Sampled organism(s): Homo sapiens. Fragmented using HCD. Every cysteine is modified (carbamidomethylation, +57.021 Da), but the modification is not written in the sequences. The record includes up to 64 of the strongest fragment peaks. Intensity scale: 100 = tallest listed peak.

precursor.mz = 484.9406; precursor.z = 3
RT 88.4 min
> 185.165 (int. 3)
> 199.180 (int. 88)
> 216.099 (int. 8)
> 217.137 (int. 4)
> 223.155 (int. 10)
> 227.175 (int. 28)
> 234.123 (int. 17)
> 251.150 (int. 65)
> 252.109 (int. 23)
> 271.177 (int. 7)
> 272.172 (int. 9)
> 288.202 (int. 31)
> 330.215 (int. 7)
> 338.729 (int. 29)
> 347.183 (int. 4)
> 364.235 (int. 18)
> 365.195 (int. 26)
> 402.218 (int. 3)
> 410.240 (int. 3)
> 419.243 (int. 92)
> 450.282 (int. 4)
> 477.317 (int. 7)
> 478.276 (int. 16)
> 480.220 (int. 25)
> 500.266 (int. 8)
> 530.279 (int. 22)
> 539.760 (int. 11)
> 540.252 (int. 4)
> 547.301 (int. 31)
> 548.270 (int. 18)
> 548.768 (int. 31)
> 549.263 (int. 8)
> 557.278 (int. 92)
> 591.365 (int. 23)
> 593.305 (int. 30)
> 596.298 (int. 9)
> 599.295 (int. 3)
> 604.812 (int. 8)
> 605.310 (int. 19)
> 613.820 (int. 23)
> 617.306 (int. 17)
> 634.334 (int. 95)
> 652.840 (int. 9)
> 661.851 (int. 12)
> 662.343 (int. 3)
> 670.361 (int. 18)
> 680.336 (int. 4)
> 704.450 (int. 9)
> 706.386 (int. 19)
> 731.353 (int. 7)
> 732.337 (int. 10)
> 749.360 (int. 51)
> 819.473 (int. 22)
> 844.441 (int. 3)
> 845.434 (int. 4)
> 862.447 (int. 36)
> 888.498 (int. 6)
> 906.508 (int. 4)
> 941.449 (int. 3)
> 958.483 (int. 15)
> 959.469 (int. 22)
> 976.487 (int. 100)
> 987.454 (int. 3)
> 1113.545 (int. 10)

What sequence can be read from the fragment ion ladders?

From precursor m/z 484.9406 and charge 3+, the neutral mass comes to 1451.800 Da.

The y ladder begins at 19.018 (water plus a proton) and is read from the C-terminus:
y2 288.202: +269.184 = a gap consistent with L/I + R
y3 419.243: +131.041 = M
y4 547.301: +128.058 = Q
y5 634.334: +87.033 = S
y6 749.360: +115.026 = D
y7 862.447: +113.087 = L/I
y8 976.487: +114.040 = N
y9 1113.545: +137.058 = H
Last y ion to MH+: 339.26 = a stretch that the mass alone does not identify

b series, read from the N-terminus, beginning at a proton (1.007):
b2 227.175: +226.168 = possibly L/I + L/I
b4 477.317: +250.142 = a gap consistent with H + L/I
b5 591.365: +114.048 = N
b6 704.450: +113.085 = L/I
b7 819.473: +115.023 = D
b8 906.508: +87.035 = S

Between the cleavages of b 227.175 and y 1113.545, by the precursor mass: 113.09 = L/I

Sequence with mass gaps: [gap 226.168]LHNLDSQM[gap 269.184]. L = Leu or Ile.

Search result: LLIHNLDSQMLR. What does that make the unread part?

- LL: calculated 226.168, observed 226.168
- LR: calculated 269.185, observed 269.184
Its calculated mass is 1451.792 Da, and the precursor gives 1451.800.

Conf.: 99%
Marked peaks:
mz,ion
199.18,a2
216.10,internal SQ
223.16,internal IH-CO
227.18,b2
251.15,internal IH
252.11,internal HN
271.18,y2-NH3
288.20,y2
364.24,internal LIH
365.20,internal IHN
402.22,y3-NH3
410.24,b7(2+)
419.24,y3
477.32,b4
478.28,internal LIHN
480.22,internal HNLD
530.28,y4-NH3
547.30,y4
548.27,y9-H2O(2+)
548.77,y9-NH3(2+)
557.28,y9(2+)
591.37,b5
604.81,y10-H2O(2+)
605.31,y10-NH3(2+)
613.82,y10(2+)
617.31,y5-NH3
634.33,y5
661.85,y11-NH3(2+)
670.36,y11(2+)
704.45,b6
731.35,y6-H2O
732.34,y6-NH3
749.36,y6
819.47,b7
844.44,y7-H2O
862.45,y7
888.50,b8-H2O
906.51,b8
958.48,y8-H2O
959.47,y8-NH3
976.49,y8
1113.55,y9